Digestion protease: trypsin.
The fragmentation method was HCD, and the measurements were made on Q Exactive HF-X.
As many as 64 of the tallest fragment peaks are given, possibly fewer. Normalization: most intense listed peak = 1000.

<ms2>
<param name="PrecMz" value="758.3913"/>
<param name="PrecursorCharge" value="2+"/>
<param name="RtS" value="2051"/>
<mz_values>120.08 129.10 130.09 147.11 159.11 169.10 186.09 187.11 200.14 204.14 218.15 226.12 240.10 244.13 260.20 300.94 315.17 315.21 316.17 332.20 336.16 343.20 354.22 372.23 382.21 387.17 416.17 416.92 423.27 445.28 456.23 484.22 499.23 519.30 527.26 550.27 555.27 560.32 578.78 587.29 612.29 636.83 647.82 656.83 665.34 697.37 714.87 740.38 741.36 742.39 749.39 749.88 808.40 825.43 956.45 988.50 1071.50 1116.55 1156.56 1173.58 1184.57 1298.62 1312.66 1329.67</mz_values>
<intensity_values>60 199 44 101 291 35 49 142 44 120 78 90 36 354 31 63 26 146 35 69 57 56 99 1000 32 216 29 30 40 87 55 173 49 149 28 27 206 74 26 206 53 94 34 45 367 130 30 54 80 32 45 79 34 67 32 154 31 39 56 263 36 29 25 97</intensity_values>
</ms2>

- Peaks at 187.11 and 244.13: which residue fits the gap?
  gap=57.02; residue=glycine (G); residue mass=57.02

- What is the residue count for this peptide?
  14 residues.

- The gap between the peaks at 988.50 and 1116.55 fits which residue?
  Measured gap 128.05 versus residue mass 128.06: a match to glutamine (Q).

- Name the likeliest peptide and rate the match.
  SVGVGQYQHDLNAK
Posterior probability: 0.99

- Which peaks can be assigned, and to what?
  y1-H2O (129.10); y1-NH3 (130.09); y1 (147.11); a2 (159.11); b2-H2O (169.10); internal GQ (186.09); b2 (187.11); y2-H2O (200.14); y2 (218.15); b3-H2O (226.12); b3 (244.13); y3-NH3 (315.17); a4 (315.21); y3 (332.20); b4 (343.20); b5-H2O (382.21); y4 (445.28); y9-NH3++ (550.27); y5 (560.32); y10-NH3++ (578.78); y10++ (587.29); y11++ (636.83); y12-NH3++ (656.83); y12++ (665.34); y6 (697.37); y13++ (714.87); p-H2O++ (749.39); p-NH3++ (749.88); y7-NH3 (808.40); y7 (825.43); y8 (988.50); b10 (1071.50); y9 (1116.55); y10-NH3 (1156.56); y10 (1173.58); b11 (1184.57); b12 (1298.62); y12-NH3 (1312.66); y12 (1329.67)